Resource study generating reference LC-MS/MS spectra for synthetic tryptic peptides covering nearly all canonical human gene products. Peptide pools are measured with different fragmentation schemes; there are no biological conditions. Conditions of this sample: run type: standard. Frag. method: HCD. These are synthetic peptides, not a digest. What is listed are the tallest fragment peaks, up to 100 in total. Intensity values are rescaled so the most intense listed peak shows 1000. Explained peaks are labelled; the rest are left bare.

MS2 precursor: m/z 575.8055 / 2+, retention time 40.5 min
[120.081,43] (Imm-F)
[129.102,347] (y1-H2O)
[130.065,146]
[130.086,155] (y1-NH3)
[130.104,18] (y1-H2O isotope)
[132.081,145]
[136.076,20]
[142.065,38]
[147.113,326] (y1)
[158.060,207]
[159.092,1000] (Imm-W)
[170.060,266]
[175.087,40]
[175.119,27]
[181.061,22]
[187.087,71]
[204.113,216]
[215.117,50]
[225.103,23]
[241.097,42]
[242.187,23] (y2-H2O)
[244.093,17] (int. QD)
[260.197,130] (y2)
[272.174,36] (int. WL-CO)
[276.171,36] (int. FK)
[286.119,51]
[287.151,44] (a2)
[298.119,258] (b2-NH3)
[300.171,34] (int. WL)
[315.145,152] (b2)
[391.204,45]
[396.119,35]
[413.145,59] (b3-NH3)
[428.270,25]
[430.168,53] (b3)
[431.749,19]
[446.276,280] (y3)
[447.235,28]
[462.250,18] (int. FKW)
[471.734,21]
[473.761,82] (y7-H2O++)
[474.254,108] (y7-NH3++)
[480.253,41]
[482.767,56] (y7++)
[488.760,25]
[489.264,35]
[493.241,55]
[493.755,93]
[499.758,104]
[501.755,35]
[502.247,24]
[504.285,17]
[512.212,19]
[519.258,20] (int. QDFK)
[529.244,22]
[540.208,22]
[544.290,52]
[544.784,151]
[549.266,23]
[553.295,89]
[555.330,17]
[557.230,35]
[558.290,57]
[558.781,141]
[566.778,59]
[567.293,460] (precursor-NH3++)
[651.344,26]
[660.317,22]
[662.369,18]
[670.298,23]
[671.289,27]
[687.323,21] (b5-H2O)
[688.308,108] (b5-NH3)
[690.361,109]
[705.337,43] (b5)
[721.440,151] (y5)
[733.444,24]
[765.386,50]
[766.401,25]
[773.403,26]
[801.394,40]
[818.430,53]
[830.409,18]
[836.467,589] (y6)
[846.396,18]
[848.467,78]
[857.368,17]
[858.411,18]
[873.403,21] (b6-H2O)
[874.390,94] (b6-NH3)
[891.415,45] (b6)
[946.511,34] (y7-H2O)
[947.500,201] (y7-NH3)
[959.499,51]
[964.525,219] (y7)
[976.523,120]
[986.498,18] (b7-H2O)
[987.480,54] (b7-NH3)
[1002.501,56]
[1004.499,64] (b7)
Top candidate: WQDFKWLK
Estimated probability: 0.99
Mods: none; Mass error: -0.6 ppm